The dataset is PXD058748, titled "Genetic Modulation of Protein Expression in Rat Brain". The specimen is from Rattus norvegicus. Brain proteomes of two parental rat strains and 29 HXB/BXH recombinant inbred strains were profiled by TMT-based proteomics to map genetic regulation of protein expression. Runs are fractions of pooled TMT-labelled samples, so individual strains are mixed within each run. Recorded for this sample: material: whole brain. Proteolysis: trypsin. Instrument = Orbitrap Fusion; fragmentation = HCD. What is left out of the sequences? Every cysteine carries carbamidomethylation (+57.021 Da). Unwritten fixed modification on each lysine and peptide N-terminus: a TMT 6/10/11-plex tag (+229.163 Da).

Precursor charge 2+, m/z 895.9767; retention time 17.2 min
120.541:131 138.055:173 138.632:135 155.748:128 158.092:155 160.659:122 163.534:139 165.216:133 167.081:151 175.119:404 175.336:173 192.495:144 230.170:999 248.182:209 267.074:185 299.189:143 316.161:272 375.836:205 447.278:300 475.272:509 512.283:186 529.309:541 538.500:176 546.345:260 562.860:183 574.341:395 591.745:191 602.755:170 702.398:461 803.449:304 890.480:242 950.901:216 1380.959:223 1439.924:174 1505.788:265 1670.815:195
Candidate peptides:
  TGSVQTSPSSTPVTGR (90%)
Elemental formula: C71[13C]4H128N21[15N]O28
Intensity explained: 56%
Backbone bonds with an ion: 7 of 15
Protein match: Regulating synaptic membrane exocytosis protein 2 (Rims2, Q9JIS1)
Observed mass: 1789.939 Da
Order not shown by the fragments: T1-S3, P8-T11, P12-G15
Peak assignments:
120.541 131 n/a
138.055 173 n/a
138.632 135 n/a
155.748 128 n/a
158.092 155 y1-NH3
160.659 122 n/a
163.534 139 n/a
165.216 133 n/a
167.081 151 n/a
175.119 404 y1
175.336 173 n/a
192.495 144 n/a
230.170 999 whole tag
248.182 209 n/a
267.074 185 n/a
299.189 143 n/a
316.161 272 y3-NH3
375.836 205 n/a
447.278 300 a3
475.272 509 b3
512.283 186 y5-NH3
529.309 541 y5
538.500 176 n/a
546.345 260 a4
562.860 183 n/a
574.341 395 b4
591.745 191 n/a
602.755 170 n/a
702.398 461 b5
803.449 304 b6
890.480 242 b7
950.901 216 n/a
1380.959 223 n/a
1439.924 174 n/a
1505.788 265 n/a
1670.815 195 n/a